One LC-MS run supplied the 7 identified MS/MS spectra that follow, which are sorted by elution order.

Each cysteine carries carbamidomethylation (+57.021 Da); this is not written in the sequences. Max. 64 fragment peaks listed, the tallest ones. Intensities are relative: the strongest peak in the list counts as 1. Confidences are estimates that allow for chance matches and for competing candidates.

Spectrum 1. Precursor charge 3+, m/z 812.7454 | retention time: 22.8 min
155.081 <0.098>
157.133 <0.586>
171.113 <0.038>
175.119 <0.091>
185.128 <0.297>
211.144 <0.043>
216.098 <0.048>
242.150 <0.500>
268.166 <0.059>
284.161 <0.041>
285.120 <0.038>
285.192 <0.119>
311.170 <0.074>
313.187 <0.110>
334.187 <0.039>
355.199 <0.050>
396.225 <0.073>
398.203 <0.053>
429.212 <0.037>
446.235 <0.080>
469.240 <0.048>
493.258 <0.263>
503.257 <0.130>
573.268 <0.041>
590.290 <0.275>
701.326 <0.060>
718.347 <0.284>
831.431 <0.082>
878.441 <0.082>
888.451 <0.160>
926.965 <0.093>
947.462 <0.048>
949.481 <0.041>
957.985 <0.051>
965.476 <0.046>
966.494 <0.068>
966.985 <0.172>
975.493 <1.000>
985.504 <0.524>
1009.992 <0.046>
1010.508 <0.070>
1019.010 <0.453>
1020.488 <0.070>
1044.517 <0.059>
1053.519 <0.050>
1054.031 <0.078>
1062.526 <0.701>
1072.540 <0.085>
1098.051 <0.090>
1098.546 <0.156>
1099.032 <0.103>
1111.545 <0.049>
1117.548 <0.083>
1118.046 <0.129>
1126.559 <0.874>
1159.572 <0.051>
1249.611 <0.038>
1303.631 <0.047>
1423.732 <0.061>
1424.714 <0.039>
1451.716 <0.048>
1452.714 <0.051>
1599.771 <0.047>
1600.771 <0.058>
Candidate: ALGASSPPRPAQGSSSPGIQSGPSSR, probability 0.99
Formula: C100H166N34O37; Monoisotopic mass: 2435.2153 Da; Observed mass: 2435.214 Da; Order taken from the database: A1-L2, P10-Q12, G13-S14
Peak assignments: y1 (175.119) | y4 (446.235) | y5 (503.257) | y6 (590.290) | y7 (718.347) | y8 (831.431) | y9 (888.451) | y10 (985.504) | y10++ (493.258) | y11 (1072.540) | y12 (1159.572) | y14 (1303.631) | y17 (1599.771) | y18++ (878.441) | y19++ (926.965) | y20++ (975.493) | y21++ (1019.010) | y22++ (1062.526) | y23++ (1098.051) | y24++ (1126.559) | b2 (185.128) | b3 (242.150) | b4 (313.187) | b16 (1451.716) | b23++ (1044.517) | y4-NH3 (429.212) | y6-NH3 (573.268) | y7-NH3 (701.326) | y20-H2O++ (966.494) | y20-NH3++ (966.985) | y21-H2O++ (1009.992) | y22-H2O++ (1053.519) | y24-H2O++ (1117.548) | y24-NH3++ (1118.046) | b6-H2O (469.240) | a2 (157.133) | a4 (285.192) | a16 (1423.732) | int. PG (155.081) | int. LG (171.113) | int. QS (216.098) | int. PGI (268.166) | int. SPGI (355.199) | int. PGIQ (396.225) | y23++ iso1 (1098.546) | b16 iso1 (1452.714) | y17 iso1 (1600.771)

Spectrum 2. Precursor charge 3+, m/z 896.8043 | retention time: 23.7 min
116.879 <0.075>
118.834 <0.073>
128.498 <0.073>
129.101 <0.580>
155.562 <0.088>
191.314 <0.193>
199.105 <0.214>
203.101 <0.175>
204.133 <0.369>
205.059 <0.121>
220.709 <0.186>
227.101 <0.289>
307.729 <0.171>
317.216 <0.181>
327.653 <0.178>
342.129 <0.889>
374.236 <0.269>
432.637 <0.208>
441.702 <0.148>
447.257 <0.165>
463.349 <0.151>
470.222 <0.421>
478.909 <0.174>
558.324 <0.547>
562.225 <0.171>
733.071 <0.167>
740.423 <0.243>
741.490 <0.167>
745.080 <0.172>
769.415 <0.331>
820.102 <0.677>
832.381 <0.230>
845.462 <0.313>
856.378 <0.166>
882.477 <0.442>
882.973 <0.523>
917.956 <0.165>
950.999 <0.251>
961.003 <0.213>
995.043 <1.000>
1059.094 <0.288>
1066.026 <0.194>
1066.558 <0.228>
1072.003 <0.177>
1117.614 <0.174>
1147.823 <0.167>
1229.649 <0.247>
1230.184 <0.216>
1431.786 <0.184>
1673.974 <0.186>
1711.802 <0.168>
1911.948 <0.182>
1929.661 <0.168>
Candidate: ETPEDKPKPGRASPLQSTPNPSGLGK, probability 0.90
Formula: C115H190N34O40; Monoisotopic mass: 2687.3879 Da; Observed mass: 2687.391 Da; Order taken from the database: E1-T2, P3-D5, P7-K8, P9-T18, P19-N20, P21-S22, G25-K26
Peak assignments: y2 (204.133) | y3 (317.216) | y4 (374.236) | y6 (558.324) | y8 (769.415) | y18++ (882.477) | y20++ (995.043) | y21++ (1059.094) | y24++ (1229.649) | y24+++ (820.102) | b20++ (1066.026) | y1-H2O (129.101) | a2 (203.101) | int. PED (342.129) | int. PEDK (470.222) | y18++ iso1 (882.973)

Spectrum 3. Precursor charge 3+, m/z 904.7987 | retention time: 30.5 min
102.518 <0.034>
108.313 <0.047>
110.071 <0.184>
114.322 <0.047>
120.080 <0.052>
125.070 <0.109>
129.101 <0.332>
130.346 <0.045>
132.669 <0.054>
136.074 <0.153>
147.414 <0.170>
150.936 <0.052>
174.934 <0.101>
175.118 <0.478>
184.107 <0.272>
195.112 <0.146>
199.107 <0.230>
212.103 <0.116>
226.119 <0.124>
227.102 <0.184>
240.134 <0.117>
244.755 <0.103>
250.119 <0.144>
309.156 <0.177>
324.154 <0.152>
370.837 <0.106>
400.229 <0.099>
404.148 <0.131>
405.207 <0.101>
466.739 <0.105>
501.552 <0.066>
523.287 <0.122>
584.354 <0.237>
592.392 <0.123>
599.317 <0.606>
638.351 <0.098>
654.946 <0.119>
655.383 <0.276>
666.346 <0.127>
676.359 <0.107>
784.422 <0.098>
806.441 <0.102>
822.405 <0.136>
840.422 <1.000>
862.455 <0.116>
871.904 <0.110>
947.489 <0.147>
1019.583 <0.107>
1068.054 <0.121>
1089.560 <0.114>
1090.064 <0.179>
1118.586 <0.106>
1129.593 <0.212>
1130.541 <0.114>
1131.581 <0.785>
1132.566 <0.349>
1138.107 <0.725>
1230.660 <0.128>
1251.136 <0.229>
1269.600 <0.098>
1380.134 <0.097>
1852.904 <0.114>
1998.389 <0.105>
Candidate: NPPEPPANTARHSLVPSYEAPAAAVR, probability 0.90
Formula: C119H186N36O37; Monoisotopic mass: 2711.3780 Da; Observed mass: 2711.374 Da; Order taken from the database: N1-P2, P6-A10, R11-L14, P16-S17, P21-V25
Peak assignments: y1 (175.118) | y6 (584.354) | y7 (655.383) | y8 (784.422) | y9 (947.489) | y11 (1131.581) | y12 (1230.660) | y16++ (862.455) | y21++ (1089.560) | y22++ (1138.107) | y24++ (1251.136) | b2 (212.103) | b3 (309.156) | y7-NH3 (638.351) | y22-NH3++ (1129.593) | a2 (184.107) | int. PP (195.112) | int. PE-CO (199.107) | int. PE (227.102) | int. APA (240.134) | int. PPE (324.154) | Imm-H (110.071) | Imm-Y (136.074) | y21++ iso1 (1090.064)

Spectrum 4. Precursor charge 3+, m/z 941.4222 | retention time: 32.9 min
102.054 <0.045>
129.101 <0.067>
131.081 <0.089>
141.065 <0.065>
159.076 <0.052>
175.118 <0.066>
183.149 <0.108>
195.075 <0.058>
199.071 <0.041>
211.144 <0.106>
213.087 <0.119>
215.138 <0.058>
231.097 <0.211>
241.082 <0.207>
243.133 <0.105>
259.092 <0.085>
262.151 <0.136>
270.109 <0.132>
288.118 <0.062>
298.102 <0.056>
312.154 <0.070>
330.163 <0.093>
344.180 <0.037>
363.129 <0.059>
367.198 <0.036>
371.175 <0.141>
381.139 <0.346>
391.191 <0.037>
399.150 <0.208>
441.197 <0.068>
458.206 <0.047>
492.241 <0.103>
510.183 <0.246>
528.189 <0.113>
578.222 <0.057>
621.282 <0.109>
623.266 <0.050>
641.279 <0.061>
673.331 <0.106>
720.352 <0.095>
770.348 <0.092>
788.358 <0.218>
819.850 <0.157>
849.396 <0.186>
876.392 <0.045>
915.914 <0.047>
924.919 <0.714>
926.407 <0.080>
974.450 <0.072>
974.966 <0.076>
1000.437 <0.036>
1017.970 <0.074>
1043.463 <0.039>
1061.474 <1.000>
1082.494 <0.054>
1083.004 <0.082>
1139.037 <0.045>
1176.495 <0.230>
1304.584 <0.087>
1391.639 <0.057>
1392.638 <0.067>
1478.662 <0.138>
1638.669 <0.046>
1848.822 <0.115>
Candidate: EEGTELESVPLCSSKDPDEVETESR, probability 0.99
Formula: C114H184N30O51S; Monoisotopic mass: 2821.2447 Da; Observed mass: 2821.245 Da; Order taken from the database: G3-E5, S8-V9, P17-D18
Peak assignments: y1 (175.118) | y2 (262.151) | y3 (391.191) | y4 (492.241) | y5 (621.282) | y6 (720.352) | y7 (849.396) | y9 (1061.474) | y10 (1176.495) | y11 (1304.584) | y12 (1391.639) | y13 (1478.662) | y14 (1638.669) | y14++ (819.850) | y15++ (876.392) | y16 (1848.822) | y16++ (924.919) | y18++ (1017.970) | y19++ (1082.494) | y20++ (1139.037) | b2 (259.092) | y9-H2O (1043.463) | y16-H2O++ (915.914) | b2-H2O (241.082) | b3-H2O (298.102) | b4-H2O (399.150) | b5-H2O (528.189) | b6-H2O (641.279) | a1 (102.054) | a2 (231.097) | a3 (288.118) | int. GT-CO (131.081) | int. GT-H2O (141.065) | int. GT (159.076) | int. PL-CO (183.149) | int. PL (211.144) | int. DP (213.087) | int. EL-CO (215.138) | int. EL (243.133) | int. TEL (344.180) | int. PLC (371.175) | int. PDEV (441.197) | int. PLCS (458.206) | int. PLCSSK (673.331) | y19++ iso1 (1083.004) | y12 iso1 (1392.638)

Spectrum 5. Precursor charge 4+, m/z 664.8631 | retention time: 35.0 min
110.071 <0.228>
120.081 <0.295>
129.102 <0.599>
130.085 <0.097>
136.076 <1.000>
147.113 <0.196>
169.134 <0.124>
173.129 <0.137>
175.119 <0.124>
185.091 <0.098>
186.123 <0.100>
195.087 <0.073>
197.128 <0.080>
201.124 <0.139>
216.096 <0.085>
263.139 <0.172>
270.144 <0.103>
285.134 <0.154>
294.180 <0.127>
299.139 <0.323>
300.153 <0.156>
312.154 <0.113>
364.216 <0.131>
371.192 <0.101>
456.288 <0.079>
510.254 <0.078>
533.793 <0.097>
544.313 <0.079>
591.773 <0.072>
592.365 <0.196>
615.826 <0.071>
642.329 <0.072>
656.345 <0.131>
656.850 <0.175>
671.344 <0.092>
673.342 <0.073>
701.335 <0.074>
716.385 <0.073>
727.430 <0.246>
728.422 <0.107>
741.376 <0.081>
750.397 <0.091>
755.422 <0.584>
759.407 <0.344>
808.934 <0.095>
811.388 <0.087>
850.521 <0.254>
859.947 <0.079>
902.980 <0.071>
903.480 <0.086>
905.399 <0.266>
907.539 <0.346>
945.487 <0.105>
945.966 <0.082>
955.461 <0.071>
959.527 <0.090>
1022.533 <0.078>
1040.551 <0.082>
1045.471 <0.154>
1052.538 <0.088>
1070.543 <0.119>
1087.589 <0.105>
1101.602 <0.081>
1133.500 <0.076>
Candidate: LPRPAGYPSTVSTVEGHGPPLSPAIR, probability 0.90
Formula: C119H190N34O35; Monoisotopic mass: 2655.4133 Da; Observed mass: 2655.423 Da; Order taken from the database: L1-G6, S9-T10, S12-V14, G16-H17, P19-S22, P23-I25
Peak assignments: y1 (175.119) | y4 (456.288) | y8 (850.521) | y9 (907.539) | y11 (1101.602) | y12++ (615.826) | y15++ (759.407) | y16++ (808.934) | y18++ (902.980) | b6 (592.365) | b7 (755.422) | b10 (1040.551) | y13-NH3++ (656.850) | y15-H2O++ (750.397) | y21-H2O++ (1052.538) | b10-H2O (1022.533) | Imm-H (110.071) | Imm-Y (136.076) | y18++ iso1 (903.480)

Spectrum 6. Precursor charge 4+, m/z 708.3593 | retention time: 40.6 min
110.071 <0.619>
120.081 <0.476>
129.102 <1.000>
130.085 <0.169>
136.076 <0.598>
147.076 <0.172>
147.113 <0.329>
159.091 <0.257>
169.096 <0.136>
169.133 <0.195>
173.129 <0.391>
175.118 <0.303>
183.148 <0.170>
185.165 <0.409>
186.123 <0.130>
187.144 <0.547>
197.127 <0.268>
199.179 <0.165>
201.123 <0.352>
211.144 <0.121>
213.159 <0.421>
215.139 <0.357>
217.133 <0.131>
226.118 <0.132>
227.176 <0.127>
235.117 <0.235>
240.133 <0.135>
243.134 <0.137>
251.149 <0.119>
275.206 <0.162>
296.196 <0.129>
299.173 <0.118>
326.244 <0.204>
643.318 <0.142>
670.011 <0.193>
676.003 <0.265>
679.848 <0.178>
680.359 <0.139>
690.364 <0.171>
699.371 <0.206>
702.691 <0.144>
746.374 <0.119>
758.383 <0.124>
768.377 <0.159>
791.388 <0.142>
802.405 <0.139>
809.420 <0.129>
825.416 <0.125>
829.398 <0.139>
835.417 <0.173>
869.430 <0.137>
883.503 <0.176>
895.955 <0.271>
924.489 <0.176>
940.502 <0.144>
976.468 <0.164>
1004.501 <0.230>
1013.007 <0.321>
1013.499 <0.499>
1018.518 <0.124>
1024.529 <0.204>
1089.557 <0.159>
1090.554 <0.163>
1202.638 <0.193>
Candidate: LTLSLYDPHSSDLGGHLTNQFMQKK, probability 0.90
Formula: C125H196N34O39S; Monoisotopic mass: 2829.4120 Da; Observed mass: 2829.408 Da; Order taken from the database: L1-T2, L3-L5, Y6-D7, S10-L17, T18-N19, Q20-Q23
Peak assignments: y1 (147.113) | y2 (275.206) | y6 (809.420) | y8 (1024.529) | y16++ (895.955) | y17+++ (643.318) | y18++ (1013.007) | y20+++ (768.377) | b2 (215.139) | y1-H2O (129.102) | y1-NH3 (130.085) | y18-NH3++ (1004.501) | b2-H2O (197.127) | a2 (187.144) | Imm-H (110.071) | Imm-F (120.081) | Imm-Y (136.076)

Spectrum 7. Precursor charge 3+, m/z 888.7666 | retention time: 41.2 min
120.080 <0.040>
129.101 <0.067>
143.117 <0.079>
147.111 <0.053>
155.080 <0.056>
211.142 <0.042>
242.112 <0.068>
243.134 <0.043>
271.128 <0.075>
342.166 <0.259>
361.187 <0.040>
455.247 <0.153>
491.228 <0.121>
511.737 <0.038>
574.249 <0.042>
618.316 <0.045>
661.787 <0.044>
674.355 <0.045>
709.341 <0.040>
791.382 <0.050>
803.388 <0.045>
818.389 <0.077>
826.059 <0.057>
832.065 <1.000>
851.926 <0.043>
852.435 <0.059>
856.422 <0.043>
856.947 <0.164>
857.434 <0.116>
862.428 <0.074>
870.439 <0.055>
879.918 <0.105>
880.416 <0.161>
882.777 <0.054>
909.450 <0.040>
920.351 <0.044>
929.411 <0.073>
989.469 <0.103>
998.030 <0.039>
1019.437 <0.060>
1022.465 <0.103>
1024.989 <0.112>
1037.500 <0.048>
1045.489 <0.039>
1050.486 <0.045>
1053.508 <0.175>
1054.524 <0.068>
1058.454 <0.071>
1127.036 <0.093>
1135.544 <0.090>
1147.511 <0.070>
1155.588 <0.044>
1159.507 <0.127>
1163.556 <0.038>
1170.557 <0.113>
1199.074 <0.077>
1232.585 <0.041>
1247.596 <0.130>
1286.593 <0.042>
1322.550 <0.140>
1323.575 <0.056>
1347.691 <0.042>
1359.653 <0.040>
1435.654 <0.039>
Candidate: AVPGSFGACDQVQVLLCANSRGTEK, probability 0.99
Formula: C111H182N34O38S2; Monoisotopic mass: 2663.2796 Da; Observed mass: 2663.278 Da; Order taken from the database: A1-V2, D10-Q13, V14-L15, A18-E24
Peak assignments: y1 (147.111) | y8 (862.428) | y9 (1022.465) | y9++ (511.737) | y10 (1135.544) | y12 (1347.691) | y12++ (674.355) | y16++ (909.450) | y17++ (989.469) | y18++ (1024.989) | y19++ (1053.508) | y20++ (1127.036) | y21++ (1170.557) | y22++ (1199.074) | y23++ (1247.596) | y23+++ (832.065) | y1-H2O (129.101) | a2 (143.117) | p-H2O+++ (882.777) | int. PGS (242.112) | Imm-F (120.080)

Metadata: Recorded for this sample: run type: standard. Fragment ions were generated by HCD. The sample consists of synthetic peptides.